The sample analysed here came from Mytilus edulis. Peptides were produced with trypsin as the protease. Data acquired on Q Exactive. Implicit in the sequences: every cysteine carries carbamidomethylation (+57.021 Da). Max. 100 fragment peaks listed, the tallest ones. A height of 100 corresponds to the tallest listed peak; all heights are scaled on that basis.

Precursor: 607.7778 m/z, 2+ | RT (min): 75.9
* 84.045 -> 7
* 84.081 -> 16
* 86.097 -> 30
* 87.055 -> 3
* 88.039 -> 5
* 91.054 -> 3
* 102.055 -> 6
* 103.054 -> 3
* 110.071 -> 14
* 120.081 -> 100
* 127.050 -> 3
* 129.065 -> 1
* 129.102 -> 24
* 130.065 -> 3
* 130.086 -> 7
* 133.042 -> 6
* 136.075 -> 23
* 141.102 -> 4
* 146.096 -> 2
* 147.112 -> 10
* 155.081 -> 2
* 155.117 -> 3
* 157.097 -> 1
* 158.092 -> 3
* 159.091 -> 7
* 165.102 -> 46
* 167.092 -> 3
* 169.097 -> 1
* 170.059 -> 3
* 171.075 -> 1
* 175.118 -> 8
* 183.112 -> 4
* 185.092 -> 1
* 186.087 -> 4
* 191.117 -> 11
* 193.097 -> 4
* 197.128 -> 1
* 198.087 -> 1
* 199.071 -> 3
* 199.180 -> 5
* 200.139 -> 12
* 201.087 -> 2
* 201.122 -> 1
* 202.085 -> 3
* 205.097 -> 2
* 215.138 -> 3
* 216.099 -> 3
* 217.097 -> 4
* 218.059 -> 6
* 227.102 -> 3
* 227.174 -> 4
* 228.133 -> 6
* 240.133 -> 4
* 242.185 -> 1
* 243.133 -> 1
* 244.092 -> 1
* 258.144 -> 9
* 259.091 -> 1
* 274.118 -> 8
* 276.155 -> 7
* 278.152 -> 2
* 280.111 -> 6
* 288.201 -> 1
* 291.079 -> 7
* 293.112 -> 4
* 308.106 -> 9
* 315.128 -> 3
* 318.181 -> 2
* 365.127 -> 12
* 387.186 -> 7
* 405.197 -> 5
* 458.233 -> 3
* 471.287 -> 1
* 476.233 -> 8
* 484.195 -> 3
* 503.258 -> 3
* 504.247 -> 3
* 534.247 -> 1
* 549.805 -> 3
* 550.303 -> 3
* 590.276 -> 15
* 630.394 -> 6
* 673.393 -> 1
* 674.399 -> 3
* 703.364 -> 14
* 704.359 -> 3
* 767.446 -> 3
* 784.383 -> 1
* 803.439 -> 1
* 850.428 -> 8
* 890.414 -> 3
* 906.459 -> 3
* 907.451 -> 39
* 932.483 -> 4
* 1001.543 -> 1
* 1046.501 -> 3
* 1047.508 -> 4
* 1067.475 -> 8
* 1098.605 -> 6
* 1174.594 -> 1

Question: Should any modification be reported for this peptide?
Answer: No, nothing to report.

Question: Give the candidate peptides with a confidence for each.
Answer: FCGFLNAEEK
Conf.: 99%
Alternative assignments: none

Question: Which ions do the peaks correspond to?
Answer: 147.112: y1, 276.155: y2, 405.197: y3, 476.233: y4, 590.276: y5, 703.364: y6, 850.428: y7, 907.451: y8, 1067.475: y9, 534.247: y9^2, 308.106: b2, 365.127: b3, 129.102: y1-18, 130.086: y1-17, 258.144: y2-18, 387.186: y3-18, 280.111: a2, 158.092: internal NA-28, 186.087: internal NA, 200.139: internal LN-28, 201.087: internal AE, 205.097: internal GF, 218.059: internal CG, 228.133: internal LN, 259.091: internal EE, 315.128: internal NAE, 318.181: internal GFL, 84.045: imm(E-18), 84.081: imm(K-17), 86.097: imm(L/I), 87.055: imm(N), 102.055: imm(E), 120.081: imm(F), 133.042: imm(C(cam))

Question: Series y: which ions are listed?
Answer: y1, y2, y3, y4, y5, y6, y7, y8 and y9.